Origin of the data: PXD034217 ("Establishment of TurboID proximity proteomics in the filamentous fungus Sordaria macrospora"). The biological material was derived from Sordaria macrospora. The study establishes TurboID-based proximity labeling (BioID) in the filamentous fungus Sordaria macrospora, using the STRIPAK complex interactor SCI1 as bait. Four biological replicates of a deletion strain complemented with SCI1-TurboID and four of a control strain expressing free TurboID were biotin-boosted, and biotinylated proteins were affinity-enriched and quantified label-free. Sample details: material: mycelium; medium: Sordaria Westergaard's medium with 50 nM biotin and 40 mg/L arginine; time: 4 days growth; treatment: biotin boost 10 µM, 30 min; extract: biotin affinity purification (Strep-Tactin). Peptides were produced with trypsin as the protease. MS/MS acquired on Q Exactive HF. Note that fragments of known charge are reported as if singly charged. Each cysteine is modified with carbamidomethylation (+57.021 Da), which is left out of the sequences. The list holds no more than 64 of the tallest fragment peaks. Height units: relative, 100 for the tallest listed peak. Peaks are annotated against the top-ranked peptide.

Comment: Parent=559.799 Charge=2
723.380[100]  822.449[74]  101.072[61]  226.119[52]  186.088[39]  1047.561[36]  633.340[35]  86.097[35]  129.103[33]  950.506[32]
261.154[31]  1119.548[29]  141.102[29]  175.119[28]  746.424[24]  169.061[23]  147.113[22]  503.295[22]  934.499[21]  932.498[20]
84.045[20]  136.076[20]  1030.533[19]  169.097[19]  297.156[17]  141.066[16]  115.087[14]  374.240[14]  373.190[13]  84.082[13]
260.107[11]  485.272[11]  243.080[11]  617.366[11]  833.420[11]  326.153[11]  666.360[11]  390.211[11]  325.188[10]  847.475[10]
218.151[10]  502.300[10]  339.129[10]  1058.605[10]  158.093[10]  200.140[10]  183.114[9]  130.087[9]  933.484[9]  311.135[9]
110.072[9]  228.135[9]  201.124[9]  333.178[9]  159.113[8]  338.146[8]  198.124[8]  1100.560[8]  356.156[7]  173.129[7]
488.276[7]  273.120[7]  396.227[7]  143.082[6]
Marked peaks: 723.38: y6 | 822.45: y7 | 101.07: Imm-Q | 226.12: PQ internal | 1047.56: y9 | 86.10: Imm-L/I | 950.51: y8 | 141.10: a2 | 175.12: y1 | 503.30: y4 | 932.50: y8-H2O | 84.05: Imm-Q-NH3 | 136.08: Imm-Y | 1030.53: y9-NH3 | 169.10: b2 | 297.16: b3 | 666.36: y5 | 390.21: y3 | 325.19: PQV internal | 158.09: y1-NH3 | 200.14: QV-CO internal | 933.48: y8-NH3 | 228.14: QV internal | 198.12: PQ-CO internal | 396.23: b4
Sequence: APQVGYLQSR 99%
PTMs: none
Calculated monoisotopic mass: 1117.5880 Da
Matched intensity: 54%
Cleavages seen: 8 of 9
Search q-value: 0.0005
Taxon: Sordaria macrospora
Termini: one end was not made by the enzyme
Residues whose order the peaks leave open: Q8-S9